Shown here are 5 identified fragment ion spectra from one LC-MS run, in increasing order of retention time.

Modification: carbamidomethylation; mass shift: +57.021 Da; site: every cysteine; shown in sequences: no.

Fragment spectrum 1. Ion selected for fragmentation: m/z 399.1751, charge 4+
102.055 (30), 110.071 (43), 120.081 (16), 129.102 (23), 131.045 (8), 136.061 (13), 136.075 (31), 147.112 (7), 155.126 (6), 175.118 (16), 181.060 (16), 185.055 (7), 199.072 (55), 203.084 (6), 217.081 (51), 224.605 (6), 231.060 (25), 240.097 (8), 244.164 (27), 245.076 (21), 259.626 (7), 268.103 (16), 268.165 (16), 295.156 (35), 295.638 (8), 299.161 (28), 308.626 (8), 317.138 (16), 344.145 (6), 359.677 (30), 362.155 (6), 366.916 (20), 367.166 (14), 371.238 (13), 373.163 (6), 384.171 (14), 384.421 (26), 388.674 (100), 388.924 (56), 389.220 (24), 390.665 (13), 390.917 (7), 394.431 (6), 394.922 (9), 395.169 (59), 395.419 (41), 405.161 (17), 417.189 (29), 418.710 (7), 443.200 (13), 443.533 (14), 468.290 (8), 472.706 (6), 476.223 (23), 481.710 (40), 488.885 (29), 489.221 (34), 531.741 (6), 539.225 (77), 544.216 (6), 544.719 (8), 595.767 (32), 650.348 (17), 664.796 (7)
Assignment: [Acetyl]-SHHLDEDEERER (confidence 90%)
Fragment annotation: 102.055 a1 | 110.071 H immonium | 175.118 y1 | 295.156 y4(2+) | 359.677 y5(2+) | 366.916 y11(4+) | 367.166 y11(4+) iso1 | 394.922 p-NH3(4+) | 417.189 y6(2+) | 443.200 y10(3+) | 443.533 y10(3+) iso1 | 472.706 y7-H2O(2+) | 481.710 y7(2+) | 488.885 y11(3+) | 489.221 y11(3+) iso1 | 539.225 y8(2+) | 595.767 y9(2+)

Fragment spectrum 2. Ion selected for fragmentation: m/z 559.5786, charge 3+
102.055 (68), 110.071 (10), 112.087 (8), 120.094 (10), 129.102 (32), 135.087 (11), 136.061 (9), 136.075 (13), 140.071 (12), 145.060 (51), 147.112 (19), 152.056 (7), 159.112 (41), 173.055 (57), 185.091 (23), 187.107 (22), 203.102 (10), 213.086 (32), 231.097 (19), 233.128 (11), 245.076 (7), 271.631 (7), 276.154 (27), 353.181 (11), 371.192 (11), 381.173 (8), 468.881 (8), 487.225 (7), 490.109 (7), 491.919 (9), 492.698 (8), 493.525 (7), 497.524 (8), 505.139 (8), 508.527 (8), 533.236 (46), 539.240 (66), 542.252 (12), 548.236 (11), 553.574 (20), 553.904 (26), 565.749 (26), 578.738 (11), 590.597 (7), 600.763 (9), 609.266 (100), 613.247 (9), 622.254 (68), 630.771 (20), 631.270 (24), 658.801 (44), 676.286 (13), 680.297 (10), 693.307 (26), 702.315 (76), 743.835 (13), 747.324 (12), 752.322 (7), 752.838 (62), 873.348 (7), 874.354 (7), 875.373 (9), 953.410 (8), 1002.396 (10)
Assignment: [Carbamyl]-ETSVSKEDTDHEEK (confidence 99%)
Fragment annotation: 102.055 E immonium | 110.071 H immonium | 129.102 y1-H2O | 145.060 a1 | 147.112 y1 | 159.112 int SV-CO | 173.055 b1 | 187.107 int SV | 203.102 y3(2+) | 245.076 int ED | 271.631 y4(2+) | 276.154 y2 | 492.698 y8-H2O(2+) | 542.252 y4 | 553.574 p-H2O(3+) | 553.904 p-NH3(3+) | 565.749 y9(2+) | 609.266 y10(2+) | 658.801 y11(2+) | 693.307 y12-H2O(2+) | 702.315 y12(2+) | 743.835 y13-H2O(2+) | 752.838 y13(2+) | 873.348 y7 | 874.354 y7 iso1 | 1002.396 y8

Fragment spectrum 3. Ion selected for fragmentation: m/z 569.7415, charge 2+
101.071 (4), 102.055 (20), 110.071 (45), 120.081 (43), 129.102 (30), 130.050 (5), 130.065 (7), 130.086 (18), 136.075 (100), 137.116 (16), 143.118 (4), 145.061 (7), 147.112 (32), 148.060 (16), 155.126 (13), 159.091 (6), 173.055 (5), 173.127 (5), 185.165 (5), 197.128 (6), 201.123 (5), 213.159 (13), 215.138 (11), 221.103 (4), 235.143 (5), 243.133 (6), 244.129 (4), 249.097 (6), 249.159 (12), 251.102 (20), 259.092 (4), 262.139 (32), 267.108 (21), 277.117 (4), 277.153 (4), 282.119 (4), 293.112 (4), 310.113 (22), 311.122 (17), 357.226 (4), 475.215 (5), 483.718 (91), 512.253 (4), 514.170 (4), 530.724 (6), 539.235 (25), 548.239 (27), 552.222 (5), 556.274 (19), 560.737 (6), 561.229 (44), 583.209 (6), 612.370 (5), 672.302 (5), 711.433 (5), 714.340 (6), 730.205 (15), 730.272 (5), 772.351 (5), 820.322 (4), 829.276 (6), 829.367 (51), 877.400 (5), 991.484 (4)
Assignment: [Carbamyl]-EHGTDFFDK (confidence 99%)
Fragment annotation: 102.055 E immonium | 110.071 H immonium | 120.081 F immonium | 129.102 y1-H2O | 130.086 y1-NH3 | 145.061 a1 | 147.112 y1 | 173.055 b1 | 244.129 y2-H2O | 262.139 y2 | 282.119 a2 | 310.113 b2 | 483.718 y8(2+) | 556.274 y4 | 560.737 p-H2O(2+) | 561.229 p-NH3(2+) | 583.209 b5 | 730.272 b6 | 772.351 y6 | 829.367 y7

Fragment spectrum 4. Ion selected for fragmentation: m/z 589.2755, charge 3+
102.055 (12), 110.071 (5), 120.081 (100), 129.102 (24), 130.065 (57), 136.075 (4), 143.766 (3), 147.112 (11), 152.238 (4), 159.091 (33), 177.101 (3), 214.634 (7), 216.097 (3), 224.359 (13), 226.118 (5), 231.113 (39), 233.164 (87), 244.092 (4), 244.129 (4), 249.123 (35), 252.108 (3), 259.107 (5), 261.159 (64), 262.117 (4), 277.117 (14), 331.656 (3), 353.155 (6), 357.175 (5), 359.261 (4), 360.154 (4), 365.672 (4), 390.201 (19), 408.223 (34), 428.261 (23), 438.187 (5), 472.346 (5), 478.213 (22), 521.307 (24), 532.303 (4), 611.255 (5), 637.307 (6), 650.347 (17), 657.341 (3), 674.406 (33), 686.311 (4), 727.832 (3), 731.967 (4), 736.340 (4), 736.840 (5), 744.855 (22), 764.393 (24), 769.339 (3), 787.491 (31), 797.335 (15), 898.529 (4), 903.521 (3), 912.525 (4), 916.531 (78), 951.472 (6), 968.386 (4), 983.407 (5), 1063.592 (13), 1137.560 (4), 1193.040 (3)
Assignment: EFTNHWWNELFNK isolated at M+1 (confidence 90%)
Fragment annotation: 102.055 a1 | 110.071 H immonium | 120.081 F immonium | 129.102 y1-H2O | 147.112 y1 | 159.091 W immonium | 216.097 int TN | 244.092 int NE | 244.129 y2-NH3 | 249.123 a2 | 252.108 int NH | 259.107 b2-H2O | 261.159 y2 | 262.117 int FN | 277.117 b2 | 353.155 int TNH | 357.175 int NEL | 360.154 b3-H2O | 390.201 int ELF | 408.223 y3 | 438.187 int NHW | 521.307 y4 | 611.255 b5-H2O | 637.307 y9(2+) | 650.347 y5 | 736.340 y11-NH3(2+) | 736.840 y11-NH3(2+) iso1 | 744.855 y11(2+) | 764.393 y6 | 797.335 b6-H2O | 983.407 b7-H2O

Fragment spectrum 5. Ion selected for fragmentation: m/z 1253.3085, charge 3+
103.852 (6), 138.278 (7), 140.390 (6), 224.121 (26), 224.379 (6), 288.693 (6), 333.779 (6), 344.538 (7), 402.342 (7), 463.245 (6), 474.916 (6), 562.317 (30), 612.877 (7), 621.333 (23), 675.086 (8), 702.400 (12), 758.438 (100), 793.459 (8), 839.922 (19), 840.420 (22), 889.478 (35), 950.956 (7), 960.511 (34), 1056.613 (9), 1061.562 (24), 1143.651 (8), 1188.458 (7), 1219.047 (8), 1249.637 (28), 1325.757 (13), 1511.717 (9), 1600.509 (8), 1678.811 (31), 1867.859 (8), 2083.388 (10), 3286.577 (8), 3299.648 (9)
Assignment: TSLVSTIAGILSTVTTSSSGTNPSSSASTTAMPVTQSVK isolated at M+1 (confidence 90%)
Fragment annotation: 562.317 y5 | 702.400 b7 | 758.438 y7 | 839.922 y17(2+) | 840.420 y17(2+) iso1 | 889.478 y8 | 960.511 y9 | 1056.613 b11 | 1061.562 y10 | 1143.651 b12 | 1249.637 y12 | 1325.757 b14-H2O | 1678.811 y17

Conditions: Sample origin: Homo sapiens. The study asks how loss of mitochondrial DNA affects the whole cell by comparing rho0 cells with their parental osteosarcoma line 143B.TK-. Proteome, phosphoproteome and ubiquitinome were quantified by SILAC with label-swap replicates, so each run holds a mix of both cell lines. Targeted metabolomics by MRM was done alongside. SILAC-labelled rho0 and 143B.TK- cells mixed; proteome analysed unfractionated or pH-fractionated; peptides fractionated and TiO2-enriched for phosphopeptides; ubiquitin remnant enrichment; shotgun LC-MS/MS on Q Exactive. Enzymatic digestion was performed using trypsin. MS2 fragmentation method: HCD.